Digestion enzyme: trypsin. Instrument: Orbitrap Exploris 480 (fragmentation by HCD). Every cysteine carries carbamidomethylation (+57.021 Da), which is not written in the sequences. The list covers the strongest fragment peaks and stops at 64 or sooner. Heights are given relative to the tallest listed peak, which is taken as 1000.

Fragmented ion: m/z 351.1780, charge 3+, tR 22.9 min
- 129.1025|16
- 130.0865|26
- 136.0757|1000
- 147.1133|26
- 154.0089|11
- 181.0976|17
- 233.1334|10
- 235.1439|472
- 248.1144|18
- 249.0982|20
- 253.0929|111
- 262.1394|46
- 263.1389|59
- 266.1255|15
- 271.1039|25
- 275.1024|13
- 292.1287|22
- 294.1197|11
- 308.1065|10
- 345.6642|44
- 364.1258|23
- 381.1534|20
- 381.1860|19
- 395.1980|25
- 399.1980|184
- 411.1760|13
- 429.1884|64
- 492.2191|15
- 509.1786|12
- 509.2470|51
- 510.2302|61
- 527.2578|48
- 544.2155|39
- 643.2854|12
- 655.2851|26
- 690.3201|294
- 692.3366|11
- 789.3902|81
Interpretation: VYVYQHDK
Estimated confidence: near certain
Modifications: none
Molecular formula: C49H70N12O14
Calculated mass: 1050.5134 Da
Mass error: -1.2 ppm
Bond coverage: 6 of 7
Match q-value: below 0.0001
Stretches of unproven order: V1-Y2
Peak assignments: 136.08 is immonium Y, 235.14 is a2, 690.32 is y5, 399.20 is y3, 253.09 is internal HD, 789.39 is y6, 429.19 is internal YQH, 510.23 is y4-NH3, 263.14 is b2, 509.25 is y4-H2O, 527.26 is y4, 262.14 is y2, 345.66 is y5 2+, 544.22 is internal YQHD, 147.11 is y1, 130.09 is y1-NH3, 395.20 is y6 2+, 292.13 is internal YQ, 381.15 is internal QHD, 381.19 is y3-H2O, 129.10 is y1-H2O, 266.13 is internal QH